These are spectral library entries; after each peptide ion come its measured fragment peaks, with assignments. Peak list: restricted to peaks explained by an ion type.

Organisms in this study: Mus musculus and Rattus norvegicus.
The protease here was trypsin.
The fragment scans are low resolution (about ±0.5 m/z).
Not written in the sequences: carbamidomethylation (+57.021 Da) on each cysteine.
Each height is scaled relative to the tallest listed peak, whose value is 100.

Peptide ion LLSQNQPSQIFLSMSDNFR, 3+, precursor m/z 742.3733
[322.22,7%] [y2]
[436.27,10%] [y3]
[551.24,42%] [y4]
[552.27,9%] [y4 M+1]
[555.32,16%] [b10++]
[615.73,10%] [y10++]
[628.92,41%] [b11++]
[638.26,99%] [y5]
[639.28,20%] [y5 M+1]
[666.36,11%] [b6-H2O]
[667.39,18%] [b6-NH3]
[668.36,10%] [b6-NH3 M+1]
[679.64,9%] [y11++]
[684.34,48%] [b6]
[769.28,55%] [y6]
[770.45,11%] [y6 M+1]
[771.47,31%] [y13++]
[838.31,17%] [y7-H2O or b15++]
[856.29,100%] [y7]
[857.31,19%] [y7 M+1]
[886.49,9%] [b16-H2O++]
[951.44,8%] [y8-H2O]
[969.50,20%] [y8]
[970.53,5%] [y8 M+1]
[979.48,5%] [b9-NH3]
[996.45,24%] [b9]
[1026.20,11%] [b18++]
[1109.57,27%] [b10]
[1110.60,9%] [b10 M+1]
[1116.57,18%] [y9]
[1117.60,7%] [y9 M+1]
[1256.63,13%] [b11]
[1257.60,7%] [b11 M+1]
P(correct): 0.99